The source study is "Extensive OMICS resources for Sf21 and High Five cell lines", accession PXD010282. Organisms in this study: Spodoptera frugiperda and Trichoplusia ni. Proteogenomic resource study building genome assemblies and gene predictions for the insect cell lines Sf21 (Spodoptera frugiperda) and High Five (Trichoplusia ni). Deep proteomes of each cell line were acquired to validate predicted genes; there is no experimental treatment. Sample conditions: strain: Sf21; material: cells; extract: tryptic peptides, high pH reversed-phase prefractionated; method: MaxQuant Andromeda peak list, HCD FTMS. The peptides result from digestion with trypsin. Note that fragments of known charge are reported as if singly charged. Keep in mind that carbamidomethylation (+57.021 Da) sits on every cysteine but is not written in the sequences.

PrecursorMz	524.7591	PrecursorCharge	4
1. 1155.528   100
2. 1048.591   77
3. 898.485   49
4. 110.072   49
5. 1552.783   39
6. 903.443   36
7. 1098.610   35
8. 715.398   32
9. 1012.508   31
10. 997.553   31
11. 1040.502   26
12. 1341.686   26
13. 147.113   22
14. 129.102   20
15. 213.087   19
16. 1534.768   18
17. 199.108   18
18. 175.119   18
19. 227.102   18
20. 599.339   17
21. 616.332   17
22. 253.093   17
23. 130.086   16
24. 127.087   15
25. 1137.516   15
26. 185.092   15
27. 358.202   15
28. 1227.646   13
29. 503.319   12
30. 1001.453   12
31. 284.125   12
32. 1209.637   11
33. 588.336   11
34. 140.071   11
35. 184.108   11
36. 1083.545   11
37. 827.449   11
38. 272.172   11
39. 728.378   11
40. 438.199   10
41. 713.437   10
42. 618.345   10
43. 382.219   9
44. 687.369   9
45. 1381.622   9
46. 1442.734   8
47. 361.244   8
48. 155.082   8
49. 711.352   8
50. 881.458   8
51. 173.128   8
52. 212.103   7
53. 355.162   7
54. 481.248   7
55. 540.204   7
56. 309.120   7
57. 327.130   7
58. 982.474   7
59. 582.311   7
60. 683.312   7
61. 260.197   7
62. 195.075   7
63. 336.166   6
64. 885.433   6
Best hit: GPARPHATDHDPEPDAATLK, high
PTMs: none
Formula: C89H138N28O31
Share of listed intensity explained: 45%
Bonds covered: 13 of 19
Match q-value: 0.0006
Protein: histone acetyltransferase (LOC118271267, A0A2H1VB08)
Protein positions: 697-716
Taxon: Spodoptera frugiperda
Precursor neutral mass: 2095.007 Da
Order not shown by the fragments: G1-P2, A3-R4, P5-H6, T8-D9, P12-E13
Explained peaks: 110.072 immonium H, 127.087 a2, 129.102 y1-H2O, 130.086 y1-NH3, 147.113 y1, 155.082 b2, 260.197 y2, 284.125 PDA internal, 355.162 PDAA internal, 358.202 y7++, 361.244 y3, 382.219 b4, 503.319 y5, 588.336 a6, 616.332 b6, 618.345 y6, 687.369 b7, 715.398 y7, 885.433 b9-H2O, 903.443 b9, 1012.508 a10, 1040.502 b10, 1137.516 b11-H2O, 1155.528 b11, 1381.622 b13